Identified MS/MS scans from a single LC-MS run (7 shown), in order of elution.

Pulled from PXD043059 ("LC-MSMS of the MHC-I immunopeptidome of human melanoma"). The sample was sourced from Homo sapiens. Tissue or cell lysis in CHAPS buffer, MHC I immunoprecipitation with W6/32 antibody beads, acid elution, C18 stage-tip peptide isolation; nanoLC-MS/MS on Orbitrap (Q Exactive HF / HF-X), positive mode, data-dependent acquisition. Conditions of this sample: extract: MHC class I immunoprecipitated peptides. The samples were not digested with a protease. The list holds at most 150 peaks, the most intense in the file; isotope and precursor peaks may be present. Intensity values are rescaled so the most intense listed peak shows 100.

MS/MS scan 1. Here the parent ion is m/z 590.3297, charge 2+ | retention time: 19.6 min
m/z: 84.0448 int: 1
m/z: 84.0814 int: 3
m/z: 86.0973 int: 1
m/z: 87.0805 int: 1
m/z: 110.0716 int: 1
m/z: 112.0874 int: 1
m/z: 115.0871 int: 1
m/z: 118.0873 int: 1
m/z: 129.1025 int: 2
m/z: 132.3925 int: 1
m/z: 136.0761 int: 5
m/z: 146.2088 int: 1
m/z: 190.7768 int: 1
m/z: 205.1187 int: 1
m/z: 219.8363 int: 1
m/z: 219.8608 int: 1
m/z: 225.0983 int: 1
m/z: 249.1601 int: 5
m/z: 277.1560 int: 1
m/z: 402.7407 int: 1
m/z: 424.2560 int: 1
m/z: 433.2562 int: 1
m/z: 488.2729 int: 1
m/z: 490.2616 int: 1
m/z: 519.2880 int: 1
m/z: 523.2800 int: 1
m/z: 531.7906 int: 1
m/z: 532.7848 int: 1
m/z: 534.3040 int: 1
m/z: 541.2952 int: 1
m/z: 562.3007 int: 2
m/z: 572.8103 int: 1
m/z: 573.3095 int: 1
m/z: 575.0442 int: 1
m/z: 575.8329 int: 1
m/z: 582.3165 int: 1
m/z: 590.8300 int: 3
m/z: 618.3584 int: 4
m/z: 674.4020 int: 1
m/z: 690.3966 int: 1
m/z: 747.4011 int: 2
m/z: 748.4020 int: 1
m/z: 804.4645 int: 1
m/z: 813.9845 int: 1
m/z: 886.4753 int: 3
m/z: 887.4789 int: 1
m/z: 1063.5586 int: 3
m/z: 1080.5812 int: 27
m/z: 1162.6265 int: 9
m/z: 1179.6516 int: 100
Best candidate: YIREKRESV
Conf.: 0.90
Matched intensity: 71%
Ions assigned:
precursor: 1179.6516
immonium Y: 136.0761
a2: 249.1601
y5: 618.3584
immonium K-17: 84.0814
y7-17: 886.4753
b4: 562.3007
y6: 747.4011
immonium L/I: 86.0973
immonium R-17: 112.0874
b3: 433.2562
b5: 690.3966
b8(2+): 531.7906
a4: 534.3040
y1: 118.0873
b2: 277.1560
y2: 205.1187
immonium E-18: 84.0448
y4: 490.2616
b8-17(2+): 523.2800
y6 isotope: 748.4020
y7-17 isotope: 887.4789
b7(2+): 488.2729

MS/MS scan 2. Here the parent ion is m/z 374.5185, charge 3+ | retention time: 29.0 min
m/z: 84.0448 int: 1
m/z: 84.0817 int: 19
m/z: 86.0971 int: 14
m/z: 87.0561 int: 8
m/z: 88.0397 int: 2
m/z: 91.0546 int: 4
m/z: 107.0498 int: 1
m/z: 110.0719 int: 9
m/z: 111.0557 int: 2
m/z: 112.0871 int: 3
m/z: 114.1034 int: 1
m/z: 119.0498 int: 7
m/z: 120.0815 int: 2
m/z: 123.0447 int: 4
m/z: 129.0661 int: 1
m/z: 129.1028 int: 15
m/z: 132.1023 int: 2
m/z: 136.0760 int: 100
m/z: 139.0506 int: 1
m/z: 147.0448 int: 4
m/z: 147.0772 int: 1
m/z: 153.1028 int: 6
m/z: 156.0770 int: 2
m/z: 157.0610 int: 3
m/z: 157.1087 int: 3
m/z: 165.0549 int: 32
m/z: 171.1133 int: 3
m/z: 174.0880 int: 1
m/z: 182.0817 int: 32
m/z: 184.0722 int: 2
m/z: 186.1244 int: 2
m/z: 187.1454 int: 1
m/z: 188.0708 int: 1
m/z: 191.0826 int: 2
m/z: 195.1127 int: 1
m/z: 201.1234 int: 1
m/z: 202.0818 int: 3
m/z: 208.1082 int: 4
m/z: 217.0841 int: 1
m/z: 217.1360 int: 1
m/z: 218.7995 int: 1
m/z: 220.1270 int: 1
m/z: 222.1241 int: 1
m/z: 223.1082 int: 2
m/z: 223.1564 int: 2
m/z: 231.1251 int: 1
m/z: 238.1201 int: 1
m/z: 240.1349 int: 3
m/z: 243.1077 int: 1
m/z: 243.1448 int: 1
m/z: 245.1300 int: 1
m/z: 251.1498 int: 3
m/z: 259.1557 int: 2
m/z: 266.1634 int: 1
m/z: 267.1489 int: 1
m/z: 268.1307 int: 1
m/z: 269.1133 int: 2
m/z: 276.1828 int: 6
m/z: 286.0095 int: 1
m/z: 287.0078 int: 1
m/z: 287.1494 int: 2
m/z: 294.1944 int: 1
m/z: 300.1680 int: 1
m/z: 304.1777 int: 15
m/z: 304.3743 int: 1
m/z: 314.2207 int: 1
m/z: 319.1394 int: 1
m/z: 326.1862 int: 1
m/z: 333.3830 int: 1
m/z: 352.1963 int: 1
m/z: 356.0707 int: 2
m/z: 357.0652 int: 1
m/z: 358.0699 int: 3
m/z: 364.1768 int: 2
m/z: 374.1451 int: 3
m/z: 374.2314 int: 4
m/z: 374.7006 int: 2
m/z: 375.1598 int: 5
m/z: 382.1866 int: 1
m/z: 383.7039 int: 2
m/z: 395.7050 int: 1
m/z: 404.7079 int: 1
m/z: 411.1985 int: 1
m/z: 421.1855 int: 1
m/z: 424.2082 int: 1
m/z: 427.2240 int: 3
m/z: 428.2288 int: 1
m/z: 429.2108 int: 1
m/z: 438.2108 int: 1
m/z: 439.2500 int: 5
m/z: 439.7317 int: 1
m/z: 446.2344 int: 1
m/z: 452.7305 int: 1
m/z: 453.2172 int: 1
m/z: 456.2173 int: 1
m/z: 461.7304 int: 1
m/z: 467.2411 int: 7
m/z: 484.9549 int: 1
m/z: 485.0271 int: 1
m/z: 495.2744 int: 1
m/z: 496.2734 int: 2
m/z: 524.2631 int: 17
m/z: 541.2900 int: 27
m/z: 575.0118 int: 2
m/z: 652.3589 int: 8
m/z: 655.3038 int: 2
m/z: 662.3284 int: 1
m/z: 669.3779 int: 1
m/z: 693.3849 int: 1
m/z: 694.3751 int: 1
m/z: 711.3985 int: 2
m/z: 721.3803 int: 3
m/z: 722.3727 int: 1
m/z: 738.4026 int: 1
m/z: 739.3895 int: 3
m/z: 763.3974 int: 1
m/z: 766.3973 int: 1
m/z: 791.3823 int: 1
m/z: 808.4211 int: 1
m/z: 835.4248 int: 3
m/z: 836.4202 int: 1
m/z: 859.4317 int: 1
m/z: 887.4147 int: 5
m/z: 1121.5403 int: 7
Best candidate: RFYGKNSSY
Conf.: 0.99
Matched intensity: 52%
Ions assigned:
immonium Y: 136.0760
y1: 182.0817
immonium K-17: 84.0817
b4: 524.2631
b2: 304.1777
immonium N: 87.0561
b5: 652.3589
precursor: 1121.5403
b3: 467.2411
a2: 276.1828
a3: 439.2500
b7-18: 835.4248
b7(2+): 427.2240
int. NS: 202.0818
immonium R-17: 112.0871
int. GK: 186.1244
immonium F: 120.0815
b6(2+): 383.7039
y2: 269.1133
y6: 655.3038
int. NS-18: 184.0722
b2-17: 287.1494
int. NS-28: 174.0880
b6: 766.3973
a6: 738.4026
b8-18(2+): 461.7304
int. GKN: 300.1680
int. KN: 243.1448

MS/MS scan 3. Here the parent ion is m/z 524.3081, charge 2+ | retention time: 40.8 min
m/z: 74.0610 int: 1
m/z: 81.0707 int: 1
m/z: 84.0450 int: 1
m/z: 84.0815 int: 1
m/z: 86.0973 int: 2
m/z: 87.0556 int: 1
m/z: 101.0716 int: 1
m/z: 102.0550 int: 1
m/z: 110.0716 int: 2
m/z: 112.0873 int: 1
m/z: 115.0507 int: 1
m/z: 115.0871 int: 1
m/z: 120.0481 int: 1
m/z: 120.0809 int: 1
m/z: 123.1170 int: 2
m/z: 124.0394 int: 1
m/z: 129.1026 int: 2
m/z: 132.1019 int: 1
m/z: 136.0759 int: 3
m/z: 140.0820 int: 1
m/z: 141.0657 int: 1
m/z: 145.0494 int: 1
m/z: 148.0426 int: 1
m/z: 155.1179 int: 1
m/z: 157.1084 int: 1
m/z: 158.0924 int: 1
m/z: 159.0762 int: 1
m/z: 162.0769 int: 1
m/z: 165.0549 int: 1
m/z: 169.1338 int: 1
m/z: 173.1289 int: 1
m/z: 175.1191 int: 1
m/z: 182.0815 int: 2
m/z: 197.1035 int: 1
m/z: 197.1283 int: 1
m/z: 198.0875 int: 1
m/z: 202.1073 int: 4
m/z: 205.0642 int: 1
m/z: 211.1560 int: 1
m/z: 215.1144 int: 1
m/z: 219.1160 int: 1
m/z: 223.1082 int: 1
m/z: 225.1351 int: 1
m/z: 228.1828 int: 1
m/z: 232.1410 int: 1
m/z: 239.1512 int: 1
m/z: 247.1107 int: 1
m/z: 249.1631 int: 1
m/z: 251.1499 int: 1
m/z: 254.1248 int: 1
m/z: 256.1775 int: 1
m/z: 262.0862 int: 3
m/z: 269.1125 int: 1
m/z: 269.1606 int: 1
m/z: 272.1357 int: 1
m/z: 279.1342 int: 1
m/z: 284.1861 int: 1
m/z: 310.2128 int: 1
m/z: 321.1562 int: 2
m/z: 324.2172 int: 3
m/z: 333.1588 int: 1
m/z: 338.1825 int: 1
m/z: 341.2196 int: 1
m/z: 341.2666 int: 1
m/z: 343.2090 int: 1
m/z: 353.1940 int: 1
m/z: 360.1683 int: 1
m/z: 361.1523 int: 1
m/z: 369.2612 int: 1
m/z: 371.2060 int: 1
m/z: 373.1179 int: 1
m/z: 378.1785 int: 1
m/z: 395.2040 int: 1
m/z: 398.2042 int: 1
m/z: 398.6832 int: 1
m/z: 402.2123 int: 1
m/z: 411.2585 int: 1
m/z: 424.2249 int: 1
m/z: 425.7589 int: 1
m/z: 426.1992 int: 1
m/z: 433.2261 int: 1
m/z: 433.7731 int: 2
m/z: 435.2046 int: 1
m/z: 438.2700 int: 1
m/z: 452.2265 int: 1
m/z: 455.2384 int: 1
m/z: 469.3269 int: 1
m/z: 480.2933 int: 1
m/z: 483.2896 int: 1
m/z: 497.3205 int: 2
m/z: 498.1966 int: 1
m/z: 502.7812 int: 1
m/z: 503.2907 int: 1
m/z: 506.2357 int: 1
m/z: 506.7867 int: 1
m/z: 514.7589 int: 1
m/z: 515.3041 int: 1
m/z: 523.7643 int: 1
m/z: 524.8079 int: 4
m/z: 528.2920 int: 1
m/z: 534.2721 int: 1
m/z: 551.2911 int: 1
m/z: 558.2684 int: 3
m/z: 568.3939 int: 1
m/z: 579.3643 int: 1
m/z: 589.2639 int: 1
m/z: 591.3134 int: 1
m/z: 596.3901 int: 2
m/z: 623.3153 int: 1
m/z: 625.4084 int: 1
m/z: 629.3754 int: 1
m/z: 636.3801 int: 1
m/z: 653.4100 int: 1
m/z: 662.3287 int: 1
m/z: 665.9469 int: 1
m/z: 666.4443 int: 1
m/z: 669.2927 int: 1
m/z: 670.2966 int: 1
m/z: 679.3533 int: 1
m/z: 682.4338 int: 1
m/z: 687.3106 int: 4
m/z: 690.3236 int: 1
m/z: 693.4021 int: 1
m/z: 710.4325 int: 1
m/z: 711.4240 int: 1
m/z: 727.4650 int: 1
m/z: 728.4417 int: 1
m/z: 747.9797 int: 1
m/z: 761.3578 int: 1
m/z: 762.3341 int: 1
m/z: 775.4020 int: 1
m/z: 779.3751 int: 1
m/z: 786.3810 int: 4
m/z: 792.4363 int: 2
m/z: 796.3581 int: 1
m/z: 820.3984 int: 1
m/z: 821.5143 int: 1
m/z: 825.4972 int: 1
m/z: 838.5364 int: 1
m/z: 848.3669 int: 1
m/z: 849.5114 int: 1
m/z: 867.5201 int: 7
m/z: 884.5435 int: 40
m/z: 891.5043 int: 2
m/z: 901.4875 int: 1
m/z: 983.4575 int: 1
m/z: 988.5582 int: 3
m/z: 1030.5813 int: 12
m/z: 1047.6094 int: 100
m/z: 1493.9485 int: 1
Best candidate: RVLQVGGRY
Conf.: 0.90
Matched intensity: 52%
Ions assigned:
precursor: 1047.6094
immonium Y: 136.0759
y1: 182.0815
y7: 792.4363
y8: 891.5043
b4: 497.3205
immonium L/I: 86.0973
b5: 596.3901
b8(2+): 433.7731
y2-17: 321.1562
b8-17: 849.5114
y3: 395.2040
b7: 710.4325
a5: 568.3939
immonium R-17: 112.0873
b6: 653.4100
y6: 679.3533
y4: 452.2265
b3: 369.2612
precursor-18(2+): 515.3041
y4-17: 435.2046
y5: 551.2911
b2-17: 239.1512
b2: 256.1775
y3-17: 378.1785
immonium Q-17: 84.0450
y5-17: 534.2721
a2: 228.1828
immonium Q: 101.0716
b4-17: 480.2933
b7-17: 693.4021
b5-17: 579.3643
y6-17: 662.3287
b6-17: 636.3801
a7: 682.4338
a3: 341.2666
y2: 338.1825
a4: 469.3269
b4(2+): 249.1631

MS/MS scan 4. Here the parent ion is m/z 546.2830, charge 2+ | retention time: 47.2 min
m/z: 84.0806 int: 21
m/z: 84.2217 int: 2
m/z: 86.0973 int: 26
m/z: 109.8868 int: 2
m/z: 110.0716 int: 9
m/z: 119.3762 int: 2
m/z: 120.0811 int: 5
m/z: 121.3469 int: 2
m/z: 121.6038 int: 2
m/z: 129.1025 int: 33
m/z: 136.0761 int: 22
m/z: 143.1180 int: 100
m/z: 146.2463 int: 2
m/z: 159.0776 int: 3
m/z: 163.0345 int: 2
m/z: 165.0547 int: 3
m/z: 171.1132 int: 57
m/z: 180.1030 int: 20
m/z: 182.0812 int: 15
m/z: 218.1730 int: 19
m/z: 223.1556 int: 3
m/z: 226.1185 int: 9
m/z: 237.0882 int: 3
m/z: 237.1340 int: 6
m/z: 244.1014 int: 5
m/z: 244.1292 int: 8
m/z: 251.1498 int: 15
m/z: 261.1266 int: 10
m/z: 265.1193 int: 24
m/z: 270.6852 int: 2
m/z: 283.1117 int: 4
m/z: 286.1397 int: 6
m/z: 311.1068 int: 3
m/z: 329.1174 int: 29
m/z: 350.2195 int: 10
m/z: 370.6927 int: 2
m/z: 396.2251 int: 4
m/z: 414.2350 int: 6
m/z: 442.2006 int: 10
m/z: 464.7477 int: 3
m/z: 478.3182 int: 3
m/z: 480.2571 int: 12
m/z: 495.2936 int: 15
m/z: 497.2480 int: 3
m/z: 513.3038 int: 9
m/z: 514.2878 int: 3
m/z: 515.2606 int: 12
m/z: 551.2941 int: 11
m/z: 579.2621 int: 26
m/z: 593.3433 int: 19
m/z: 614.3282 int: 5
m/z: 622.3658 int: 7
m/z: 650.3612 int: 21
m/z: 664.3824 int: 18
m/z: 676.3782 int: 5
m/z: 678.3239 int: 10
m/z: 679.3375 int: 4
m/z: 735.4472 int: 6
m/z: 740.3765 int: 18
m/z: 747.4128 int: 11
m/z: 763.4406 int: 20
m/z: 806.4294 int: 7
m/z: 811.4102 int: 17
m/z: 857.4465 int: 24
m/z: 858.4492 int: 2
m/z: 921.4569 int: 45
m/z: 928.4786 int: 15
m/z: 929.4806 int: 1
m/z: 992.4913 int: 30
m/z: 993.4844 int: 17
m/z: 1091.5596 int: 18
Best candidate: VADKVHLM(ox)Y
Conf.: 0.99
Matched intensity: 71%
Ions assigned:
a2: 143.1180
b2: 171.1132
y7: 921.4569
y8: 992.4913
y2: 329.1174
y4: 579.2621
immonium L/I: 86.0973
y2-64: 265.1193
y7-64: 857.4465
immonium Y: 136.0761
b6: 650.3612
immonium K-17: 84.0806
b7: 763.4406
precursor: 1091.5596
y1: 182.0812
int. HL: 251.1498
b5-18: 495.2936
int. DKVH: 480.2571
y4-64: 515.2606
int. VHL: 350.2195
int. LM(ox): 261.1266
y5: 678.3239
y3: 442.2006
immonium H: 110.0716
b5: 513.3038
int. DK: 244.1292
a6: 622.3658
y6: 806.4294
a7: 735.4472
b4: 414.2350
int. VH: 237.1340
b3: 286.1397
y5-64: 614.3282
b4-18: 396.2251
int. HL-28: 223.1556
y2-18: 311.1068
y7-64 isotope: 858.4492

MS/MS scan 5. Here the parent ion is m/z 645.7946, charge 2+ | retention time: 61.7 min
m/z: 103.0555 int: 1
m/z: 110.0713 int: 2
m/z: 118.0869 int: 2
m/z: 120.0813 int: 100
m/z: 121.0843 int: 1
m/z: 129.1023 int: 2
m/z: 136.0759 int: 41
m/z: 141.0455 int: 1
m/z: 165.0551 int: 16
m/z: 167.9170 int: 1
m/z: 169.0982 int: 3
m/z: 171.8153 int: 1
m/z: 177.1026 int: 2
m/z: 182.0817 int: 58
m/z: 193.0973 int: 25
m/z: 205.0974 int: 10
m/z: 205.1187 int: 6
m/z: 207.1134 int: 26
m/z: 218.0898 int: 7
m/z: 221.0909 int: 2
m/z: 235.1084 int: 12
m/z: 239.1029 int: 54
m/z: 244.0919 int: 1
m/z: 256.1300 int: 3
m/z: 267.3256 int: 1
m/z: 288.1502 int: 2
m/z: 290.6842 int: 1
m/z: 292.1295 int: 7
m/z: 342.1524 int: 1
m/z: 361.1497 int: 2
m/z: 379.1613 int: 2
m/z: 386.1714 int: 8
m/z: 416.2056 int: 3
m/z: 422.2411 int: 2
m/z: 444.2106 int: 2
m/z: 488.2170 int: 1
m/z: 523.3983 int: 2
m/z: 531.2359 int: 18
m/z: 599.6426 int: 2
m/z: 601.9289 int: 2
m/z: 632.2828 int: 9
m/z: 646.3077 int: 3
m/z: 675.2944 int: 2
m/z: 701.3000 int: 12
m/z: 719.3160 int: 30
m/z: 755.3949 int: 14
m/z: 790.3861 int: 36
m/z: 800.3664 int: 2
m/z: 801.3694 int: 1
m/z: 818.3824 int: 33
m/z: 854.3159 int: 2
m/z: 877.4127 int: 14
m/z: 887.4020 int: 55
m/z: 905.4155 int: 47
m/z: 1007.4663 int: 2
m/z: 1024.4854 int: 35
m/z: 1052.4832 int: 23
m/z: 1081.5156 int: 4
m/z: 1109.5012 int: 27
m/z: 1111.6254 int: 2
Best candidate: RMQDTSVSFGY
Conf.: 0.99
Matched intensity: 84%
Ions assigned:
immonium F: 120.0813
y1: 182.0817
b8-18: 887.4020
y2: 239.1029
b8: 905.4155
immonium Y: 136.0759
a7: 790.3861
a9: 1024.4854
b7: 818.3824
b6: 719.3160
b10: 1109.5012
int. SF-28: 207.1134
b9: 1052.4832
b4: 531.2359
b6-18: 701.3000
int. SF: 235.1084
int. FG: 205.0974
b5: 632.2828
y3: 386.1714
int. SFG: 292.1295
a10: 1081.5156
b3: 416.2056
b7-18: 800.3664
b2: 288.1502
b8-18(2+): 444.2106
int. FG-28: 177.1026
y2-18: 221.0909
b7-18 isotope: 801.3694
int. QD: 244.0919
immonium F isotope: 121.0843

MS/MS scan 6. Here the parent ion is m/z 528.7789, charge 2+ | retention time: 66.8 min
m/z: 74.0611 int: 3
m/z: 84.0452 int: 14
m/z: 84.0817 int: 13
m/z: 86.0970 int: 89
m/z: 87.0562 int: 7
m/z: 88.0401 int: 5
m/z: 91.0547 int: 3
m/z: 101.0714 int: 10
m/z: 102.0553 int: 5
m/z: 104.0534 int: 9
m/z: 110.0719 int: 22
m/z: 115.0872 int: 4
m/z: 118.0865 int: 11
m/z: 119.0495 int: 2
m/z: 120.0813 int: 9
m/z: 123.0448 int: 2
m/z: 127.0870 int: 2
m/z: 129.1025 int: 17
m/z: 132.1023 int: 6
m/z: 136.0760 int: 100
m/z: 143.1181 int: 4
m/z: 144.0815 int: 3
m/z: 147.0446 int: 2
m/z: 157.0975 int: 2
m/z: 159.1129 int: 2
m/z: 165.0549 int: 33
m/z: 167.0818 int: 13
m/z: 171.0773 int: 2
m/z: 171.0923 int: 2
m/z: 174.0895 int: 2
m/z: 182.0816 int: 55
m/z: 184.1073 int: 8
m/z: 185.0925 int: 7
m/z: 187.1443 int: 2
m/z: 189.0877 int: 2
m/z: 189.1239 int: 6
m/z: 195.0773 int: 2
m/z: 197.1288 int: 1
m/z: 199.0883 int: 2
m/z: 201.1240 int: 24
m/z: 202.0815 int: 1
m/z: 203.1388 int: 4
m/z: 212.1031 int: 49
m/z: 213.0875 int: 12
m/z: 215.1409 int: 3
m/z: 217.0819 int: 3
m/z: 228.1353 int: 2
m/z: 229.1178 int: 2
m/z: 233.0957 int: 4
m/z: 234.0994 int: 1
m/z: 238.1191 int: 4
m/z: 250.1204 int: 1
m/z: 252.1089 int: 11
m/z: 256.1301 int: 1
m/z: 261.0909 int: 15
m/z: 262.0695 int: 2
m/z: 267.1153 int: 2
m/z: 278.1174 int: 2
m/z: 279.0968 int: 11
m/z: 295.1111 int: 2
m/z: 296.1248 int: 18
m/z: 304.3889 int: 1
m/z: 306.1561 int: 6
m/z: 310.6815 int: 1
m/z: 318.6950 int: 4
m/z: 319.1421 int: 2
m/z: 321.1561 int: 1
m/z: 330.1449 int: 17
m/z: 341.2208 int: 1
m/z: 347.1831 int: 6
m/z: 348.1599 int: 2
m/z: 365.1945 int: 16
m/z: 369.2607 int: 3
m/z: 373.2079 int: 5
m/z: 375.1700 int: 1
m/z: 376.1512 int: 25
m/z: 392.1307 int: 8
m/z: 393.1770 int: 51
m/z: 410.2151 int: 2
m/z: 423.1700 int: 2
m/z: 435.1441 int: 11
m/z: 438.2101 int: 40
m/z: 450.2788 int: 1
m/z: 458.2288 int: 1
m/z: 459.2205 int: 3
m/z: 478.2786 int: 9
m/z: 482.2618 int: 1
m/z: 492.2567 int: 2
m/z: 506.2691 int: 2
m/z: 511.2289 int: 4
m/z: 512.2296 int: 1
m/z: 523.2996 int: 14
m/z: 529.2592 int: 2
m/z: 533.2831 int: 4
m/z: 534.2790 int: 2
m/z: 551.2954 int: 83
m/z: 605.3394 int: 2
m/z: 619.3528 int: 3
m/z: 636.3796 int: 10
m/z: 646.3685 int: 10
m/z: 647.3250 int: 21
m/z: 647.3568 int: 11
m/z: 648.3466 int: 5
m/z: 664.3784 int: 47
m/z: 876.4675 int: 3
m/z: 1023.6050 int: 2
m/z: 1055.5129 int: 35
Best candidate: SVHNLLPNY
Conf.: 0.99
Matched intensity: 62%
Ions assigned:
immonium Y: 136.0760
immonium L/I: 86.0970
b5: 551.2954
y1: 182.0816
y3: 393.1770
int. PN: 212.1031
b6: 664.3784
b4: 438.2101
y3-17: 376.1512
immonium H: 110.0719
y2: 296.1248
int. HNL: 365.1945
a5: 523.2996
int. HN: 252.1089
b6-17: 647.3568
y2-17: 279.0968
a6: 636.3796
b6-18: 646.3685
int. HNLL: 478.2786
int. PN-28: 184.1073
immonium N: 87.0562
b3-18: 306.1561
b5-18: 533.2831
y5: 619.3528
int. NL: 228.1353
a2: 159.1129
a4: 410.2151
int. NLL: 341.2208
y3-18: 375.1700

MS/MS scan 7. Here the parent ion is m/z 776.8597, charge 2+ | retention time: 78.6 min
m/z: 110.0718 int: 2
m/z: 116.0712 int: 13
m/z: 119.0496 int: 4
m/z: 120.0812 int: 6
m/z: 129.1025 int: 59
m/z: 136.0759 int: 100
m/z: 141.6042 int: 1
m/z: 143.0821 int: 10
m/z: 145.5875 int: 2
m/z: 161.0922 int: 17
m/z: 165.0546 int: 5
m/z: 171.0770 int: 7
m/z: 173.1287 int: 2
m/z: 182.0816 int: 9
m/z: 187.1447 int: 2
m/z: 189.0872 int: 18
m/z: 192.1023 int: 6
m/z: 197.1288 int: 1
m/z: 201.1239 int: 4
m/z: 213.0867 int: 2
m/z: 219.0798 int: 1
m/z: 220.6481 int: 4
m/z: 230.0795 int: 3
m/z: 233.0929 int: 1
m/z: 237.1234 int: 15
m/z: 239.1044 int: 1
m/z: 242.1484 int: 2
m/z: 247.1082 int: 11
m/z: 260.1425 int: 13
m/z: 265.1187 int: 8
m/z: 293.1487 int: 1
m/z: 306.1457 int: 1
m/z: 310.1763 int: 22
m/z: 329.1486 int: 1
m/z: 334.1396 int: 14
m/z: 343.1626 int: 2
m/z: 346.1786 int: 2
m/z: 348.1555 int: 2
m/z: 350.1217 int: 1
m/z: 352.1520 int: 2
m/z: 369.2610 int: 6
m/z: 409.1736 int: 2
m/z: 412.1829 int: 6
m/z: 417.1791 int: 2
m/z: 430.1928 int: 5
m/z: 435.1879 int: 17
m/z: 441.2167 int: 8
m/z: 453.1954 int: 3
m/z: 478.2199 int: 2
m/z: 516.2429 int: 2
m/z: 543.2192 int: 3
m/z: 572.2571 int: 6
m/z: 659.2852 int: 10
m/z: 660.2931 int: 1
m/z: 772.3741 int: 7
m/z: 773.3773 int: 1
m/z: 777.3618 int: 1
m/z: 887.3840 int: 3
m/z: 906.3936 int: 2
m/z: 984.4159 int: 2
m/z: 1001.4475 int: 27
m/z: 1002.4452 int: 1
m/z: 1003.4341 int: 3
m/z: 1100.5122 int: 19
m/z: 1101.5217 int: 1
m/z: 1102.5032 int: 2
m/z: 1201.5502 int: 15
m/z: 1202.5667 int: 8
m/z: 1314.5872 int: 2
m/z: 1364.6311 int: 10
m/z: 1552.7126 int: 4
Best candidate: STYTVNDLSMMKY
Conf.: 0.99
Matched intensity: 70%
Ions assigned:
immonium Y: 136.0759
y8: 1001.4475
y2: 310.1763
y9: 1100.5122
b2: 189.0872
a2: 161.0922
b4-18: 435.1879
y10: 1201.5502
int. TY-28: 237.1234
b3-18: 334.1396
int. MK: 260.1425
int. TY-18: 247.1082
y5: 659.2852
y11: 1364.6311
y1: 182.0816
y3: 441.2167
int. TY: 265.1187
y6: 772.3741
b2-18: 171.0770
y4: 572.2571
int. TVND: 430.1928
precursor: 1552.7126
int. TV: 201.1239
y7: 887.3840
b4: 453.1954
int. ND: 230.0795
int. TV-28: 173.1287
int. NDL: 343.1626
b3: 352.1520
y8-17: 984.4159
int. VND: 329.1486
int. SM: 219.0798
y2-17: 293.1487
int. SMM: 350.1217
y9 isotope: 1101.5217
y6 isotope: 773.3773
y8 isotope: 1002.4452
y5 isotope: 660.2931